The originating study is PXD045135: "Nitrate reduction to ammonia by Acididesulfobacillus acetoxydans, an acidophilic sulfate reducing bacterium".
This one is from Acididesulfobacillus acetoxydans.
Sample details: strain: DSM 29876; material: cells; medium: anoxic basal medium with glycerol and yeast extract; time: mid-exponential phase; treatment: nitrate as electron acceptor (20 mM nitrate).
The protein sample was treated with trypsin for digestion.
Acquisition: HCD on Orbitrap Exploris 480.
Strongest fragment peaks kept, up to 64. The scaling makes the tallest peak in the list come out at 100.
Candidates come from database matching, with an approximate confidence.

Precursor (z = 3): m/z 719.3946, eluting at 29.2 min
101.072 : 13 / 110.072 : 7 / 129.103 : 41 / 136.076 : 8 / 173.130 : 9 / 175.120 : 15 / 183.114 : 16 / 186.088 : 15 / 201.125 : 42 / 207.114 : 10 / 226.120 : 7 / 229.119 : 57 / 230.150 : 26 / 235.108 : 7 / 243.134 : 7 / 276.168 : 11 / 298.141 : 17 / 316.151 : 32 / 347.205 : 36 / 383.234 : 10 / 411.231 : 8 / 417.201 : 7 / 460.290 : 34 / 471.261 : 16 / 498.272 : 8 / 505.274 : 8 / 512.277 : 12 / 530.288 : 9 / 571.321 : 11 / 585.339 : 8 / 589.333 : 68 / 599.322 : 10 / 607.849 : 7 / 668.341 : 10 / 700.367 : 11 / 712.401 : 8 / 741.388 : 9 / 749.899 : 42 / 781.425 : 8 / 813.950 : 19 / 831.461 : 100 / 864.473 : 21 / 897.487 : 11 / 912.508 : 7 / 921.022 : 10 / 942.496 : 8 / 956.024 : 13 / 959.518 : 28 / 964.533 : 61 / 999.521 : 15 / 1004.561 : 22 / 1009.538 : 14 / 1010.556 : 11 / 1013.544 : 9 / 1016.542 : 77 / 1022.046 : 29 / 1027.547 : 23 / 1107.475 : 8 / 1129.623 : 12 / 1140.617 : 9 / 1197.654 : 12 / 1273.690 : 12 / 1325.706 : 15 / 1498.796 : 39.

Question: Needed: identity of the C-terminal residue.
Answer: Arginine, written R.

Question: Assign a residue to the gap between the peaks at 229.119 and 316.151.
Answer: Difference 87.032, in line with serine (S) (residue mass 87.032).

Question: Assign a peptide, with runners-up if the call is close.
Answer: LDSLTKPQGSLGQLEEIATR - 99%

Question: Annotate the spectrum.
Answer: immonium Q 101.07 | y1 175.12 | internal-QG 186.09 | a2 201.13 | internal-PQ 226.12 | b2 229.12 | internal-TK 230.15 | internal-LE 243.13 | y2 276.17 | b3-H2O 298.14 | b3 316.15 | y3 347.21 | b4-H2O 411.23 | internal-DSLT 417.20 | y4 460.29 | y8-H2O²⁺ 471.26 | b10-H2O²⁺ 505.27 | b5-H2O 512.28 | b5 530.29 | y5-H2O 571.32 | y5 589.33 | y6-H2O 700.37 | y14-NH3²⁺ 741.39 | y14²⁺ 749.90 | y15²⁺ 813.95 | y7 831.46 | y16²⁺ 864.47 | y17-NH3²⁺ 912.51 | y17²⁺ 921.02 | y8-NH3 942.50 | y18-NH3²⁺ 956.02 | y8 959.52 | y18²⁺ 964.53 | y9-NH3 999.52 | b10-H2O 1009.54 | y9 1016.54 | y19²⁺ 1022.05 | b10 1027.55 | y10 1129.62 | b12 1197.65 | y12 1273.69 | b13 1325.71 | y14 1498.80

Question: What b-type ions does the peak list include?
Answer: b2, b3, b5, b10, b12 and b13.

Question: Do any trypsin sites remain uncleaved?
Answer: None.

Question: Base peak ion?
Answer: Peak m/z 831.461 -> y7: the last 7 residues (LEEIATR), charge 1+.

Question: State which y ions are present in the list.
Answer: y1, y2, y3, y4, y5, y7, y8, y9, y10, y12, y14, y15, y16, y17, y18 and y19.